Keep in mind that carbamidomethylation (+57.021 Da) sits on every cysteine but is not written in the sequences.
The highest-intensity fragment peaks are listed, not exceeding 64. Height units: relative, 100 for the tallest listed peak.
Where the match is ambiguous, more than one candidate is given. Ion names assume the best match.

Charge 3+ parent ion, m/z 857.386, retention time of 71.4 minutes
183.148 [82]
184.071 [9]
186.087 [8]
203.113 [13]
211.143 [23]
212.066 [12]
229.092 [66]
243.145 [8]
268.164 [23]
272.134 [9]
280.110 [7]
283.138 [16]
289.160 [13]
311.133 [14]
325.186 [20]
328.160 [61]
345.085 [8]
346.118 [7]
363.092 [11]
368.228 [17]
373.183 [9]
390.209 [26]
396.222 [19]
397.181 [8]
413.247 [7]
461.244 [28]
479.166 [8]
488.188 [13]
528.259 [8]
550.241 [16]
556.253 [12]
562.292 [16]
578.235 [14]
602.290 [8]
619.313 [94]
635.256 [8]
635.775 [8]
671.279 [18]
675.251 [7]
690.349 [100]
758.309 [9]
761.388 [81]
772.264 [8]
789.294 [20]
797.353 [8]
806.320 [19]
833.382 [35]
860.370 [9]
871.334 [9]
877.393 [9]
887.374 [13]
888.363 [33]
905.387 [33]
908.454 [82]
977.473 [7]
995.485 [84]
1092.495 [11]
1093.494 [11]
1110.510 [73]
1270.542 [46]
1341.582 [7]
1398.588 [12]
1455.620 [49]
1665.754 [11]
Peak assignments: y2 +NR = 289.160, y3 +T = 390.209, y4 +A = 461.244, y5 +T = 562.292, y6 +G = 619.313, y7 +A = 690.349, y8 +A = 761.388, y9 +F = 908.454, y10 +S = 995.485, y11 +N(deam) = 1110.510, y12 +C = 1270.542, y12²⁺ = 635.775, y13 +A = 1341.582, y14 +G = 1398.588, y15 +G = 1455.620, y17 +PI = 1665.754, y17²⁺ = 833.382, b2 +NN = 229.092, b3 +V = 328.160, b4 +C = 488.188, b5 +F = 635.256, b8 +GGG = 806.320, b9 +V = 905.387, y2-NH3 = 272.134, y3-NH3 = 373.183, y6-NH3 = 602.290, y10-H2O = 977.473, y11-H2O = 1092.495, y11-NH3 = 1093.494, b2-NH3 = 212.066, b3-NH3 = 311.133, b6-NH3 = 675.251, b8-NH3 = 789.294, b9-H2O = 887.374, b9-NH3 = 888.363, a9 = 877.393, int PI-CO = 183.148, int GGA = 186.087, int PI = 211.143, int PIG = 268.164, int PIGG = 325.186, int CN(deam)S-H2O = 345.085, int GGAC = 346.118, int CN(deam)S = 363.092, int PIGGA = 396.222, int PIGGAC = 556.253
Matches:
#1 NNVCFGGGVPIGGACN(deam)SFAAGTATNR [very strong]
PTMs: deamidation on N16
Molecular formula: C106H164N34O37S2
Calculated monoisotopic mass: 2569.1438 Da
From protein: Alginate export domain-containing protein (NITMOv2_4425, A0A0K2GIM6)
Position in protein: 91-116
Protein's organism: Nitrospira moscoviensis
Residues the ladder does not order: P10-I11, N25-R26

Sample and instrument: Origin (species): Nitrospira moscoviensis. Conditions of this sample: run type: fraction series; strain: M-1; genome: NZ_CP011801.1; material: cells; medium: NOB mineral salts medium with nitrite; setting: membrane bioreactor, steady state; extract: soluble protein fraction, high pH reversed-phase fractionated; fraction: high pH fraction 6. The protease used was trypsin. The instrument was Q Exactive.